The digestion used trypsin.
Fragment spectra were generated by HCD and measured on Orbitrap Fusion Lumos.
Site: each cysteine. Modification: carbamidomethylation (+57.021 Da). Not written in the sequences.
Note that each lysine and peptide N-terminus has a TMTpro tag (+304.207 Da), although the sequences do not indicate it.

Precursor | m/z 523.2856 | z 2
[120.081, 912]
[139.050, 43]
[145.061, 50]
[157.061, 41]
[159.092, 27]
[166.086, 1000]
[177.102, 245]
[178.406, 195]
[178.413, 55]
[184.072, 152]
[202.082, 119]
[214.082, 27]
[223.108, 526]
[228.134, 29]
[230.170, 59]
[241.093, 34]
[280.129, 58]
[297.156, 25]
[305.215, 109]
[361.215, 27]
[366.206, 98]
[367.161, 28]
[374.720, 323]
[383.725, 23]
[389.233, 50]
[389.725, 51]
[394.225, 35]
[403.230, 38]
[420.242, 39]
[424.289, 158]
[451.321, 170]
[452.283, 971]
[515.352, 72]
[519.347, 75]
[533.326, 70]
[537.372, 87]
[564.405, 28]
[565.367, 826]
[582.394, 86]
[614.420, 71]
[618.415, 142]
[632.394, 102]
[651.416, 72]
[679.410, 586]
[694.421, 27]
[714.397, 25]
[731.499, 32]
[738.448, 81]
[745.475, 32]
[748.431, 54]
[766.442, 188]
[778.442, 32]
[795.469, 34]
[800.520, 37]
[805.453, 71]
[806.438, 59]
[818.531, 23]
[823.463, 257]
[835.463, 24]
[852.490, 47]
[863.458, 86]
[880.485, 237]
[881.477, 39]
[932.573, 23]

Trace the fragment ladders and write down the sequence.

The precursor sits at m/z 523.2856 with charge 2+, so the neutral mass is 1044.557 Da.

y-ion series, C-terminus onward, starting at 19.018 (water plus a proton):
y1 166.086: +147.068 = F
y2 223.108: +57.022 = G
y3 280.129: +57.021 = G
y4 367.161: +87.032 = S
Intact peptide (MH+) less the final y ion: 678.40 = a gap (residues unknown)

Take a proton (1.007) as the start and read the b series from the N-terminus:
b1 452.283: +451.276 = F with the terminal +304.21
b2 565.367: +113.084 = L/I
b3 679.410: +114.043 = N
b4 766.442: +87.032 = S
b5 823.463: +57.021 = G
b6 880.485: +57.022 = G
From the end of the b ladder to the whole peptide (MH+, less water): 147.07 = F

The spectrum is assigned to FLNSGGF, calculated mass 1044.556 Da. These steps cannot tell L from I.

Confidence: 99%
Fragment assignments:
- y(1), 166.086
- y(2), 223.108
- y(3), 280.129
- y(4), 367.161
- b(1), 452.283
- b(2), 565.367
- b(3), 679.410
- b(4), 766.442
- b(5), 823.463
- b(6), 880.485
- b(4)-18, 748.431
- b(5)-18, 805.453
- b(5)-17, 806.438
- b(6)-17, 863.458
- a(1), 424.289
- a(2), 537.372
- a(3), 651.416
- a(4), 738.448
- a(5), 795.469
- a(6), 852.490
- int(SG), 145.061
- int(NS-18), 184.072
- int(NS), 202.082
- int(LN), 228.134
- imm F, 120.081
- whole tag, 305.215